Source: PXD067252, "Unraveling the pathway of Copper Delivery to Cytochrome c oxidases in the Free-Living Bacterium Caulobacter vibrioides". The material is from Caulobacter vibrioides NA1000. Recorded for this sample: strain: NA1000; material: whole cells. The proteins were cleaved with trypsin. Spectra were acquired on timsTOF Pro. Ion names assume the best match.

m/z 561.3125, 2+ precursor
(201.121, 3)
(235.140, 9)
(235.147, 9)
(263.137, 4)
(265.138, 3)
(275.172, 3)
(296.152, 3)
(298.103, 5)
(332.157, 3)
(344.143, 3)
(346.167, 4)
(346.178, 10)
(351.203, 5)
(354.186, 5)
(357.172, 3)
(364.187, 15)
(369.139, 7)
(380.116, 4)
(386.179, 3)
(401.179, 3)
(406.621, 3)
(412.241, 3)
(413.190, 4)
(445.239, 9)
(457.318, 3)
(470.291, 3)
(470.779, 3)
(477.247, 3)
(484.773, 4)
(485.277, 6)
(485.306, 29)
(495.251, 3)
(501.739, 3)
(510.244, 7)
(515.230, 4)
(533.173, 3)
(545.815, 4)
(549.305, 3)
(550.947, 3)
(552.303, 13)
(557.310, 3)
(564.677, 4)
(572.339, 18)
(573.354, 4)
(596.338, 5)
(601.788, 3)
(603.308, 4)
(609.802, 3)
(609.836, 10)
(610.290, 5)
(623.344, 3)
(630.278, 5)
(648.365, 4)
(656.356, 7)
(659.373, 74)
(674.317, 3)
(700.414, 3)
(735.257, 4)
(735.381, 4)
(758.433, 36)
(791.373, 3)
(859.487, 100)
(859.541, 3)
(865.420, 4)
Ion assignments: 859.487 y9, 659.373 y7, 758.433 y8, 485.306 y5, 572.339 y6, 364.187 b3, 552.303 p-H2O++, 346.178 b3-H2O, 445.239 b4-H2O, 235.147 a2, 263.137 b2, 275.172 y3, 201.121 internal VT, 470.779 y10-H2O++
Peptide: YVTVSSPIAGK
Probability correct: 99%
Elemental formula: C51H84N12O16
Calculated mass: 1120.6128 Da
Explained intensity: 62%
Bond coverage: 6 of 10
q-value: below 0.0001
Source protein: Nickel-cobalt-cadmium resistance protein NccB (CCNA_02807, A0A0H3CAR8)
Taxon: Caulobacter vibrioides
Observed mass: 1120.610 Da
Order not shown by the fragments: Y1-V2, P7-I8, A9-K11